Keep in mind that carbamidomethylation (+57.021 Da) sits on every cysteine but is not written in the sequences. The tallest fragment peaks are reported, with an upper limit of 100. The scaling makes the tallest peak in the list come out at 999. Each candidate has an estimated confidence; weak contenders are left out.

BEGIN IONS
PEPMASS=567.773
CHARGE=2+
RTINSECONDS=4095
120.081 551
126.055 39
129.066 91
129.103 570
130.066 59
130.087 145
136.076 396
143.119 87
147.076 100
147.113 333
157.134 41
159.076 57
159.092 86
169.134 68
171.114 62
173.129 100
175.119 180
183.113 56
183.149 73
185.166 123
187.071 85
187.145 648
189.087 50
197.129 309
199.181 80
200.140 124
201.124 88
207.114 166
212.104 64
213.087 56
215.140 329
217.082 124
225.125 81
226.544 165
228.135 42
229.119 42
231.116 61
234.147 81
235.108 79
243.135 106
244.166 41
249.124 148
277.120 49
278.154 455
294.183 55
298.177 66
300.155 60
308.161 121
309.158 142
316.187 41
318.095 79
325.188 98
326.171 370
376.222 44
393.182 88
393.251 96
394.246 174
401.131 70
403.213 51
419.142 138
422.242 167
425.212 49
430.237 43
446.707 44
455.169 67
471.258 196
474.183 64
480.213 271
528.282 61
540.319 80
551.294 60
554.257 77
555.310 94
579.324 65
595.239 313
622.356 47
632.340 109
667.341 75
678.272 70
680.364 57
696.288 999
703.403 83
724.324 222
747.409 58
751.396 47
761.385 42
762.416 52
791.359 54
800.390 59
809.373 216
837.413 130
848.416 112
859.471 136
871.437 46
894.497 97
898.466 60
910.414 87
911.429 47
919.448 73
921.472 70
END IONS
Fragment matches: {"147.113": "y1+", "278.154": "y2+", "393.182": "y3+", "480.213": "y4+", "595.239": "y5+", "696.288": "y6+", "809.373": "y7+", "910.414": "y8+", "225.125": "b2+", "326.171": "b3+", "129.103": "y1-H2O+", "130.087": "y1-NH3+", "678.272": "y6-H2O+", "791.359": "y7-H2O+", "446.707": "y8-H2O++", "207.114": "b2-H2O+", "308.161": "b3-H2O+", "197.129": "a2+", "298.177": "a3+", "316.187": "internal TLT", "318.095": "internal DSD", "419.142": "internal TDSD"}
Hits:
#1 (pyro)-QITLTDSDMK, 0.99
PTMs: cyclisation to pyroglutamate on the N-terminus
Monoisotopic mass: 1133.5274 Da
Share of listed intensity explained: 38%
Cleavages seen: 8 of 9
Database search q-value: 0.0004
From protein: Flagellin (Ferpe_1852, H9UEF9)
Protein positions: 15-24
Order taken from the database: Q1-I2

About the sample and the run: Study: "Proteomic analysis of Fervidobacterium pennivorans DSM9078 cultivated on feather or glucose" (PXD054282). Origin (species): Fervidobacterium pennivorans DSM 9078. Recorded for this sample: strain: DSM 9078; genome: CP003260. Proteins were subjected to digestion with trypsin. Measured on Orbitrap Exploris 480.